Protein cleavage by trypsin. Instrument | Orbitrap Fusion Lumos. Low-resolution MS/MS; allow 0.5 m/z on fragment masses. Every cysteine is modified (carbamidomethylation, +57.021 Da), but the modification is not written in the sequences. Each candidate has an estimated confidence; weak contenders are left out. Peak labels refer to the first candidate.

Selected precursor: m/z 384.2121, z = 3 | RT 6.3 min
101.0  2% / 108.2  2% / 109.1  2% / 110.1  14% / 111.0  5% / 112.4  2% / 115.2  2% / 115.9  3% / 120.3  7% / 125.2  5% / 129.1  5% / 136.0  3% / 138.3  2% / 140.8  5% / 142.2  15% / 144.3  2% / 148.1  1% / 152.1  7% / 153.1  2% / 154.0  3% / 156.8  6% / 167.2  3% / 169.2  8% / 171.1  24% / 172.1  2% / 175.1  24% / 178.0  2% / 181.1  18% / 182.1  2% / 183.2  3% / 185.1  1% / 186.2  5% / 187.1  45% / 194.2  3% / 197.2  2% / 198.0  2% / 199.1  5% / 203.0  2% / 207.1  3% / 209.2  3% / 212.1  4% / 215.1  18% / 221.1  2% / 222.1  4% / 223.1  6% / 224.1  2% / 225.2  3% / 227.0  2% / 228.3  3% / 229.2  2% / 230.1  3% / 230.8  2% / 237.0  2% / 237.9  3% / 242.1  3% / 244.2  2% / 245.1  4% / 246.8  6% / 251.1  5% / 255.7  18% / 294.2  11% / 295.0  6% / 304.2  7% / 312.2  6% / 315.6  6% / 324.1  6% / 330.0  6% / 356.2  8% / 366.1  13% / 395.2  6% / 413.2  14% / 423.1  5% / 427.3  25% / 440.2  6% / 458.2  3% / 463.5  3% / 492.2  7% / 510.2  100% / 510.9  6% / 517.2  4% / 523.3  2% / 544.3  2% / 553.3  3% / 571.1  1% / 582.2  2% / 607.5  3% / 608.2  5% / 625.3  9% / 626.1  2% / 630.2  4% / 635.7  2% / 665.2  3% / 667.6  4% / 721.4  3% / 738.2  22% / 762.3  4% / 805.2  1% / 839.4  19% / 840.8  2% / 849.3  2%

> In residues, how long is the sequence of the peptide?
10 residues in total.

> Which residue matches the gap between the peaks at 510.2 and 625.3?
Gap of 115.1 observed, consistent with residue mass 115.0 for aspartate (D).

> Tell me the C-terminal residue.
R (arginine).

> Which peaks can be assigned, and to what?
175.1 [y1] | 510.2 [y4] | 255.7 [y4(2+)] | 625.3 [y5] | 215.1 [b2] | 492.2 [y4-H2O] | 187.1 [a2] | 294.2 [b3-H2O or y2-H2O] | 413.2 [b4 or y3] | 738.2 [y6 or b7] | 839.4 [y7 or b8] | 110.1 [immonium H] | 626.1 [y5 iso1]

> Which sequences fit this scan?
- LTPTLDPTHR, probability 99%

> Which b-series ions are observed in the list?
b2.

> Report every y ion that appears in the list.
y1, y4 and y5.

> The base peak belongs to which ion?
m/z 510.2, ion y4, the last 4 residues (PTHR), charge 1+.